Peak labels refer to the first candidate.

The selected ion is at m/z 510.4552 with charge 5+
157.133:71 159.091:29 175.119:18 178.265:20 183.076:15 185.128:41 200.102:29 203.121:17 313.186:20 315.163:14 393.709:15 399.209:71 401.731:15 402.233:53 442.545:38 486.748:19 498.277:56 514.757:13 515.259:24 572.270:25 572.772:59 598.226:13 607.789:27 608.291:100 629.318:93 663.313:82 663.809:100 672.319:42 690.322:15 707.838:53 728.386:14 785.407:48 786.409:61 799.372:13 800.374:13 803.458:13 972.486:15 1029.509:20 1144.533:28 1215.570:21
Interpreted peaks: y1 +R = 175.119; y3 +SH = 399.209; y4 +V = 498.277; y5 +M = 629.318; y5(2+) = 315.163; y6 +V = 728.386; y7 +G = 785.407; y9(2+) +GW = 514.757; int AAG = 200.102; immonium W = 159.091
Potential peptides: {"TLSESIKAAQDSFAAGWGVMVSHR": 0.90}
Modifications: none
Elemental formula: C111H174N32O35S
Bonds covered: 7 of 23
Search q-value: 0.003
Neutral mass: 2547.240 Da
Order taken from the database: T1-A15, G16-W17, S22-H23

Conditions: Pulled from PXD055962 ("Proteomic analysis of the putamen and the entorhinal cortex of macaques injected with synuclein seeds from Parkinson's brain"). Sample details: organism: Papio (baboon). Digestion enzyme: trypsin. The instrument was Orbitrap Fusion Lumos, and the fragmentation method was HCD.